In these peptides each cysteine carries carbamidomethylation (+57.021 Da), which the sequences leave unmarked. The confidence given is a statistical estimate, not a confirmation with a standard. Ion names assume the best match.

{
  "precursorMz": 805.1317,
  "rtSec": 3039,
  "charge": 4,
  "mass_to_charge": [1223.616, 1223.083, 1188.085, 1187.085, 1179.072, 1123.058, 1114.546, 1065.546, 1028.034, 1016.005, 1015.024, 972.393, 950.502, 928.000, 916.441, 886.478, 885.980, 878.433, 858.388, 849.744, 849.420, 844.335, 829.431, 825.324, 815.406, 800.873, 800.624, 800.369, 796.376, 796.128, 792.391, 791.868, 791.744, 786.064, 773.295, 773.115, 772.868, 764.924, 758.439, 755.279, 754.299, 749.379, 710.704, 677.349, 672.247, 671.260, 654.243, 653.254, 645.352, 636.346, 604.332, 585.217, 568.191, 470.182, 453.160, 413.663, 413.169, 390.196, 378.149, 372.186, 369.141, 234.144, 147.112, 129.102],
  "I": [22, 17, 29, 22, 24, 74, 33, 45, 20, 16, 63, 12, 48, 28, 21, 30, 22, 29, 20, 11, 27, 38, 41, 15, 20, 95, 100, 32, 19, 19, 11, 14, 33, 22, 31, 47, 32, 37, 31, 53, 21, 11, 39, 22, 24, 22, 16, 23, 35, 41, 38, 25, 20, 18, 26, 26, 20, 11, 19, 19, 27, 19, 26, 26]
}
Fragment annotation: 129.102 -> y1-H2O+ | 147.112 -> y1+ | 234.144 -> y2+ | 568.191 -> b5-H2O+ | 636.346 -> y11++ | 645.352 -> y6+ | 710.704 -> y18+++ | 758.439 -> y7+ | 764.924 -> y13++ | 800.624 -> prec-H2O++++ | 800.873 -> prec-NH3++++ | 815.406 -> y21+++ | 829.431 -> y14++ | 858.388 -> b22+++ | 885.980 -> y15++ | 886.478 -> y15++ isotope | 950.502 -> y16++ | 1015.024 -> y17++ | 1065.546 -> y18++ | 1114.546 -> y19-NH3++ | 1123.058 -> y19++ | 1187.085 -> y20++
ID: (ac)-QGEDNSTAQDTEELEKEIREDLPVNTSK - 0.99
Elemental formula: C131H213N37O57
Calculated mass: 3216.4906 Da
Source protein: Protein LYRIC (MTDH, Q86UE4)
Neutral mass: 3216.498 Da

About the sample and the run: Sample source (organism): Homo sapiens. The digest was prepared with trypsin. Precursor fragmentation: HCD.